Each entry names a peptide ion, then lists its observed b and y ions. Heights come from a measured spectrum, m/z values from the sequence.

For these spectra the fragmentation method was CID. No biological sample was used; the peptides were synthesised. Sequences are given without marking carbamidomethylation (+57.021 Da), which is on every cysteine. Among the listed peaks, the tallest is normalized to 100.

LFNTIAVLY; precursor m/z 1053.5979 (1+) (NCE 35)
589.334	12	b5
660.372	16	b6
759.440	62	b7
793.445	4	y7
872.524	100	b8

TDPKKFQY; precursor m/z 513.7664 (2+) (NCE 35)
182.081	1	y1
217.082	3	b2
405.729	100	y6^2
423.229	2	b7^2
585.303	2	y4
810.451	8	y6

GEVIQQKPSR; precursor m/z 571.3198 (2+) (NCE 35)
175.119	5	y1
187.071	13	b2
262.151	2	y2
286.140	39	b3
359.204	84	y3
372.212	5	y6^2
399.224	13	b4
428.754	49	y7^2
478.288	100	y8^2
487.299	42	y4
527.282	10	b5
542.809	3	y9^2
615.357	57	y5
655.341	15	b6
743.416	82	y6
783.436	6	b7
856.500	29	y7
880.489	1	b8
955.568	6	y8
967.521	3	b9

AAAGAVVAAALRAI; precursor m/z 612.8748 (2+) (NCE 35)
214.119	1	b3
271.140	8	b4
342.177	20	b5
343.221	4	y7^2
359.240	66	y3
441.246	47	b6
442.290	9	y9^2
472.324	54	y4
477.808	11	y10^2
506.319	3	y11^2
511.809	4	b12^2
540.314	50	b7
541.838	21	y12^2
543.361	56	y5
547.327	4	b13^2
577.356	5	y13^2
682.388	44	b9
685.436	75	y7
753.425	46	b10
784.504	100	y8
866.509	56	b11
883.572	41	y9
954.609	5	y10
1011.631	7	y11
1082.668	3	y12

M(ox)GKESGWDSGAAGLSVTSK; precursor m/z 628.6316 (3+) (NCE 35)
234.145	3	y2
335.193	6	y3
381.721	2	y8^2
396.671	3	b7^2
417.240	2	y9^2
434.261	13	y4
445.751	3	y10^2
454.184	8	b8^2
462.202	2	b4
489.267	7	y11^2
497.700	9	b9^2
521.293	23	y5
526.211	10	b10^2
546.780	3	y12^2
549.234	3	b5
561.730	33	b11^2
597.248	100	b12^2
606.255	6	b6
634.377	9	y6
639.820	2	y13^2
668.331	6	y14^2
682.301	19	b14^2
691.398	71	y7
711.847	3	y15^2
725.817	28	b15^2
762.436	37	y8
775.351	13	b16^2
776.368	3	y16^2
792.334	5	b7
825.875	11	b17^2
833.473	10	y9
840.415	2	y17^2
868.926	3	y18^2
869.391	5	b18^2
890.494	8	y10
907.361	5	b8
977.526	4	y11
994.393	2	b9
1051.415	2	b10
1122.452	1	b11

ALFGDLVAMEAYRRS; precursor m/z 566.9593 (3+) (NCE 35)
185.128	2	b2
541.774	1	y9^2
655.830	2	y11^2
684.340	7	y12^2
757.875	100	y13^2

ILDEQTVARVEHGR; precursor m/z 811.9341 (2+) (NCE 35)
342.202	1	b3
369.199	25	y3
462.262	2	y8^2
498.242	5	y4
512.786	1	y9^2
576.815	17	y10^2
597.310	8	y5
599.304	2	b5
641.337	100	y11^2
696.367	5	b12^2
698.850	8	y12^2
700.351	1	b6
724.878	3	b13^2
753.411	5	y6
755.392	4	y13^2
799.420	1	b7
923.517	1	y8
1026.558	5	b9
1125.626	5	b10
1254.669	32	b11
1391.728	2	b12
1448.749	5	b13

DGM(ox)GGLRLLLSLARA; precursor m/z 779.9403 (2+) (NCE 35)
517.309	3	y5
591.888	2	y11^2
620.398	2	y12^2
621.847	1	b12^2
630.393	2	y6
693.916	2	y13^2
703.319	6	b7
722.427	100	y14^2
735.417	14	b14^2
743.477	4	y7
856.561	2	y8
1042.571	1	b10
1313.725	1	b13

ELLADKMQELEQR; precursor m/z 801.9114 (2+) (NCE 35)
243.134	9	b2
303.178	33	y2
356.218	6	b3
401.212	3	b7^2
427.255	7	b4
432.220	17	y3
531.274	38	y8^2
542.282	19	b5
545.304	38	y4
586.305	1	b10^2
588.788	23	y9^2
624.306	38	y10^2
650.826	3	b11^2
670.377	20	b6
674.347	33	y5
680.848	61	y11^2
714.856	6	b12^2
737.390	67	y12^2
929.476	14	b8
933.446	100	y7
1058.519	25	b9
1061.541	52	y8
1171.603	9	b10
1176.568	45	y9
1247.605	35	y10
1300.645	20	b11
1360.689	10	y11
1428.704	7	b12

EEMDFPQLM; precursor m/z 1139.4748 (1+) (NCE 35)
390.133	1	b3
488.254	100	y4
505.160	4	b4
635.322	17	y5
652.228	7	b5
749.281	5	b6
750.349	4	y6
877.340	5	b7
881.390	2	y7
990.424	12	b8